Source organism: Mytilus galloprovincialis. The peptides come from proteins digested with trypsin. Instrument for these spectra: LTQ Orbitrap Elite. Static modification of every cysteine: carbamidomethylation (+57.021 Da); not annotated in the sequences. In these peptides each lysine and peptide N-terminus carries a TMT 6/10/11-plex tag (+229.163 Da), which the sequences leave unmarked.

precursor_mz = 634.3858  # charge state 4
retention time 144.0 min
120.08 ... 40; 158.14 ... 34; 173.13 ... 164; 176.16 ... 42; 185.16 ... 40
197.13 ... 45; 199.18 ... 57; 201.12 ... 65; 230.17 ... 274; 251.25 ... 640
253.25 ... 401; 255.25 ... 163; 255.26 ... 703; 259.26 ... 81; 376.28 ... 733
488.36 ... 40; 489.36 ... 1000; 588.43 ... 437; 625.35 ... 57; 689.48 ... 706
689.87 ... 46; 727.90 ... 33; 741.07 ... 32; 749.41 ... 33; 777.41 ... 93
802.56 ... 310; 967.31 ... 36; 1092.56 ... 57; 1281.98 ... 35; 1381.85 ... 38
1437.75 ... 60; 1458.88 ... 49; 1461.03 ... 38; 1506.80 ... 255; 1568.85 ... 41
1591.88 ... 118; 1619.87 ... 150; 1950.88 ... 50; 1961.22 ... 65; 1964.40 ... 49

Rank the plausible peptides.
1. DRFEKDEQLLITVIK (0.99)

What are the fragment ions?
imm F 120.08 | int. TV-CO 173.13 | int. TV 201.12 | cleaved tag 230.17 | y1 376.28 | y2 489.36 | y3 588.43 | b6^2 625.35 | y4 689.48 | b7^2 689.87 | a4 749.41 | b4 777.41 | y5 802.56 | b8 1506.80 | a9 1591.88 | b9 1619.87

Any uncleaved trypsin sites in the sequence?
2 left uncut: after R2 and K5.